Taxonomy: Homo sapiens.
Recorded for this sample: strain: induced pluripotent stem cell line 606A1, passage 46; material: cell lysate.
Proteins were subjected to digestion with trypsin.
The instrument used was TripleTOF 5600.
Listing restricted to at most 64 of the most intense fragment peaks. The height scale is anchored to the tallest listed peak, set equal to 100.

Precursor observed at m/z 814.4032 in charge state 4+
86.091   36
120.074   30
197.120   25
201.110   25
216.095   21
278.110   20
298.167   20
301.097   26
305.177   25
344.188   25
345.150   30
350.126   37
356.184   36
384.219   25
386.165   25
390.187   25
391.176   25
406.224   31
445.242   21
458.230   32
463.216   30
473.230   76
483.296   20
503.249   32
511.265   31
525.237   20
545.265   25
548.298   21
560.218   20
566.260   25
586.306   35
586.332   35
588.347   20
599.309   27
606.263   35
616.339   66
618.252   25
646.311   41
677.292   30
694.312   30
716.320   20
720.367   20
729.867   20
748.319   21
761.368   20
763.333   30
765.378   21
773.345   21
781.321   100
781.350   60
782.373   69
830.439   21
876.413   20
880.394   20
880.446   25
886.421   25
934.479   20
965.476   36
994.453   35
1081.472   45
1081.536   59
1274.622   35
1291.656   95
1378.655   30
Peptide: FGGQLLSFDIGDQPVFEIPLSNVSQC[Carbamidomethyl]TTGK 0.90
Calculated mass: 3253.5965 Da | Bond coverage: 13 of 29 | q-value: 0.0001 | Organism: Homo sapiens | Neutral mass: 3253.584 Da
Annotation:
m/z 616.34: b6+
m/z 781.35: y7+
m/z 1081.47: y10+
m/z 646.31: y12++
m/z 965.48: b9+
m/z 994.45: y9+
m/z 1274.62: y12-NH3+
m/z 503.25: b5+
m/z 406.22: y4+
m/z 463.22: internal LSFD
m/z 1378.66: b13+
m/z 677.29: y6-NH3+
m/z 694.31: y6+
m/z 763.33: y7-H2O+
m/z 599.31: b6-NH3+
m/z 391.18: y7++
m/z 305.18: y3+
m/z 566.26: y5+
m/z 880.39: y8+
m/z 588.35: a6+